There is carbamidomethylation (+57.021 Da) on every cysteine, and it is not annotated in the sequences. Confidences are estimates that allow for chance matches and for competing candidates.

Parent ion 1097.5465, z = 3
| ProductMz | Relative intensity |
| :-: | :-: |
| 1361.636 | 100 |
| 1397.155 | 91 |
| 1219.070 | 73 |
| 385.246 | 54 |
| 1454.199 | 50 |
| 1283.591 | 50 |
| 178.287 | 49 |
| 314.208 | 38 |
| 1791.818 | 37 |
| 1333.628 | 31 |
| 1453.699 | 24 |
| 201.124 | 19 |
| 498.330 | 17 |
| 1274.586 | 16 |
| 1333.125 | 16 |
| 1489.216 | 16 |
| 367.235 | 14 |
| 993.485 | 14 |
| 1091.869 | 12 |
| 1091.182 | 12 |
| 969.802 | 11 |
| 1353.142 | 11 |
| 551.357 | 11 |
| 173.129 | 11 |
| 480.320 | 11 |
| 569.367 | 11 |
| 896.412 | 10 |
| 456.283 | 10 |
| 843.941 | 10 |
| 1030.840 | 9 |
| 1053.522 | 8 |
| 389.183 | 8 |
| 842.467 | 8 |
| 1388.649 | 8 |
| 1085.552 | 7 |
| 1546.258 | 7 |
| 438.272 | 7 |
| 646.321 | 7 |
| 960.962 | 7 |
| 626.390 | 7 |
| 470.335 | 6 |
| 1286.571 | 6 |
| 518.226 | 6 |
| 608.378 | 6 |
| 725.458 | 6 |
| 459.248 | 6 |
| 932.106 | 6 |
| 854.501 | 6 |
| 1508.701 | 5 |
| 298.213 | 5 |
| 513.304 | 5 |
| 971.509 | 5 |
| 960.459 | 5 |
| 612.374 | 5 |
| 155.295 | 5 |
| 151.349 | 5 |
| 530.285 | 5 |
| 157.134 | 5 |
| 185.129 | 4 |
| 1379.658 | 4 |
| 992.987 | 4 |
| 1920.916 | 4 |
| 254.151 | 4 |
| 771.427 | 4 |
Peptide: SILAIAGVEPYQEKPGEEYMNEAQLAHFR - very high, 99%
Elemental formula: C147H224N38O46S
Calculated mass: 3289.6078 Da
Explained intensity: 82%
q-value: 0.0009
Protein match: RNA polymerase-binding transcription factor DksA (dksA, P0ABS3)
Position in protein: 13-41
Organism: Escherichia coli
Precursor neutral mass: 3289.618 Da
Specificity: one end was not made by the enzyme
Interpreted peaks: y3+ 459.25 | y4+ 530.29 | y6+ 771.43 | y7+ 842.47 | y8+ 971.51 | y9+ 1085.55 | y11+ 1379.66 | y12+ 1508.70 | y15+ 1791.82 | y15++ 896.41 | y16++ 960.46 | y20++ 1219.07 | y21++ 1283.59 | y22++ 1333.13 | y23++ 1361.64 | y24++ 1397.16 | y25++ 1453.70 | y26++ 1489.22 | y27+++ 1030.84 | b2+ 201.12 | b3+ 314.21 | b4+ 385.25 | b5+ 498.33 | b6+ 569.37 | b7+ 626.39 | b8+ 725.46 | b9+ 854.50 | y21-H2O++ 1274.59 | y24-NH3++ 1388.65 | b4-H2O+ 367.24 | b5-H2O+ 480.32 | b6-H2O+ 551.36 | b7-H2O+ 608.38 | a2+ 173.13 | a5+ 470.34 | p-NH3+++ 1091.87 | int. LA-CO 157.13 | int. LA 185.13 | int. ILA 298.21 | int. PYQ 389.18 | int. EPYQ 518.23 | int. PYQEK 646.32 | y16++ M+1 960.96 | y22++ M+1 1333.63 | y25++ M+1 1454.20

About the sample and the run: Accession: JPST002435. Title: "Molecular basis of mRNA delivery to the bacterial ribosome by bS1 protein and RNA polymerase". The sample was obtained from Escherichia coli. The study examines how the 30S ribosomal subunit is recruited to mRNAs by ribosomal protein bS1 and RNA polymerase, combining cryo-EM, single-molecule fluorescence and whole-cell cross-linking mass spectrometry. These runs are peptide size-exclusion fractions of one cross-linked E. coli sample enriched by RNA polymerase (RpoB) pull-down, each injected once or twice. Conditions of this sample: fraction: peptide SEC fraction 6. The sample was digested using trypsin. Acquisition: HCD on Orbitrap Fusion Lumos.